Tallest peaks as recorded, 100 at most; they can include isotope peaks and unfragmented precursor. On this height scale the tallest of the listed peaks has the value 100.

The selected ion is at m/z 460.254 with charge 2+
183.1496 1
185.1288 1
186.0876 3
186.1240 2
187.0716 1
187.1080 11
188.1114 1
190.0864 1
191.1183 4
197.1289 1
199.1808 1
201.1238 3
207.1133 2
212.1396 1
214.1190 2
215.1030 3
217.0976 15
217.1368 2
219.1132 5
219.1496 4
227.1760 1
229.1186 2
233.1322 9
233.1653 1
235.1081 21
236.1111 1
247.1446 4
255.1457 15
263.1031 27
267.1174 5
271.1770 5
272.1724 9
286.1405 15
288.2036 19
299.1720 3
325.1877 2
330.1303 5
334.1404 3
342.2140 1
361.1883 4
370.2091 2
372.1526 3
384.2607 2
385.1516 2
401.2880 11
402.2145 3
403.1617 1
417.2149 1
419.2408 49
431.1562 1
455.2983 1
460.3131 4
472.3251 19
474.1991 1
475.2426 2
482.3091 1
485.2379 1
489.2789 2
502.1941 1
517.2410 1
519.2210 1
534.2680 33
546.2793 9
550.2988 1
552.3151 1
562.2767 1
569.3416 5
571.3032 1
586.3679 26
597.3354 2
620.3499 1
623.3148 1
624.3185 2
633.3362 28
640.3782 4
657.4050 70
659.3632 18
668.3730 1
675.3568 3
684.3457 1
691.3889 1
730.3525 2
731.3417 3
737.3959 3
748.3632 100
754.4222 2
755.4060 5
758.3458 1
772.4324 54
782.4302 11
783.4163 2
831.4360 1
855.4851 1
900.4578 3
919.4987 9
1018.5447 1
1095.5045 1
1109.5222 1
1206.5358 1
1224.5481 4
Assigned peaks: 288.20 (y2), 401.29 (y3), 472.33 (y4), 586.37 (y5), 657.41 (y6), 772.43 (y7), 263.10 (b2), 334.14 (b3), 519.22 (b5), 271.18 (y2-NH3), 384.26 (y3-NH3), 455.30 (y4-NH3), 569.34 (y5-NH3), 640.38 (y6-NH3), 754.42 (y7-H2O), 755.41 (y7-NH3), 431.16 (b4-NH3), 502.19 (b5-NH3), 235.11 (a2), 919.50 (precursor), 299.17 (internal NAI), 370.21 (internal ANAI), 372.15 (internal DANA), 236.11 (a2 M+1)
Sequences that fit:
1. FDANAILR (99%)
Molecular formula: C41H66N12O12 | Neutral mass: 918.493 Da

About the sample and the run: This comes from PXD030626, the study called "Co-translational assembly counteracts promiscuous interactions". organism=Saccharomyces cerevisiae. Recorded for this sample: material: affinity pull-down eluate. The protease used was trypsin. Instrument | Orbitrap Fusion Lumos. Note that fragments of known charge are reported as if singly charged.